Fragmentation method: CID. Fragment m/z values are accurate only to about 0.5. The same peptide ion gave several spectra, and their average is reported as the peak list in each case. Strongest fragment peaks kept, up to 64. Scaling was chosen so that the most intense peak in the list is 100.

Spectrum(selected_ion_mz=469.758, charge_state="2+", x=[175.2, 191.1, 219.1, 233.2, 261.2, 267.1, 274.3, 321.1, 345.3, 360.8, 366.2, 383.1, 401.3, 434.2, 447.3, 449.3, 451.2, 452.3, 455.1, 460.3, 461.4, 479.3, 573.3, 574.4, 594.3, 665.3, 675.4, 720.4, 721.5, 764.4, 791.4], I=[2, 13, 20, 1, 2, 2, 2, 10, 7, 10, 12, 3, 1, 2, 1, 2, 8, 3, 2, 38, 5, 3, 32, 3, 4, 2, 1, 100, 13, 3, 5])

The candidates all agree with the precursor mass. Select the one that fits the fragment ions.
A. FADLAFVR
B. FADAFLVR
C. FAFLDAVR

C - FAFLDAVR.

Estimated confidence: very strong, 99%
Assigned peaks: 175.2 is y1 +R, 274.3 is y2 +V, 345.3 is y3 +A, 460.3 is y4 +D, 573.3 is y5 +L, 720.4 is y6 +F, 360.8 is y6(2+), 791.4 is y7 +A, 219.1 is b2 +FA, 366.2 is b3 +F, 479.3 is b4 +L, 594.3 is b5 +D, 665.3 is b6 +A, 764.4 is b7 +V, 191.1 is a2, 451.2 is a4, 461.4 is y4 13C, 574.4 is y5 13C, 721.5 is y6 13C